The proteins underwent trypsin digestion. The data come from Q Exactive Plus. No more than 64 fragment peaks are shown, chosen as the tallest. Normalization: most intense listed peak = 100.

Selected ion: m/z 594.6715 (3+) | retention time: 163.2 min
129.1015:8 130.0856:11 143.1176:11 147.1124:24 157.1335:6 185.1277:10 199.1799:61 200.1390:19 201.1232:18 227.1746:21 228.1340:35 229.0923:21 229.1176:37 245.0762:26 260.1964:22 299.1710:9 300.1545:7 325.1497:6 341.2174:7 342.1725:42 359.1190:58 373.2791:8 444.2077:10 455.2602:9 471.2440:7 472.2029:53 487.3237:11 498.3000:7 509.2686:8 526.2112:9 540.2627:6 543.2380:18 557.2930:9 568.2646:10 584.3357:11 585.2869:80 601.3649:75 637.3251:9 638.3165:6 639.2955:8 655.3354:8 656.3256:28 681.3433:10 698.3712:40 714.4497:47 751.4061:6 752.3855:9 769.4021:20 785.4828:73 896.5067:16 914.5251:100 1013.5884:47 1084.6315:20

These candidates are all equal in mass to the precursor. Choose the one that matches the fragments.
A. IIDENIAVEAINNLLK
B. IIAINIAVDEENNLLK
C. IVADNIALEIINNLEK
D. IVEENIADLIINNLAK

Answer A: IIDENIAVEAINNLLK.

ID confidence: very strong
Assigned peaks:
y_1+: 147.1124
y_2+: 260.1964
y_3+: 373.2791
y_4+: 487.3237
y_5+: 601.3649
y_6+: 714.4497
y_7+: 785.4828
y_8+: 914.5251
y_9+: 1013.5884
y_10+: 1084.6315
b_2+: 227.1746
b_4+: 471.2440
b_5+: 585.2869
b_6+: 698.3712
b_7+: 769.4021
y_1-H2O+: 129.1015
y_1-NH3+: 130.0856
y_5-NH3+: 584.3357
y_9-H2O++: 498.3000
b_5-NH3+: 568.2646
b_6-NH3+: 681.3433
b_7-NH3+: 752.3855
a_2+: 199.1799
a_5+: 557.2930
int IA-CO: 157.1335
int IA: 185.1277
int NI-CO: 200.1390
int ID-CO: 201.1232
int NI: 228.1340
int NN: 229.0923
int ID: 229.1176
int DE: 245.0762
int NIA: 299.1710
int AVE: 300.1545
int NLL: 341.2174
int DEN: 359.1190
int INNL: 455.2602
int IDEN: 472.2029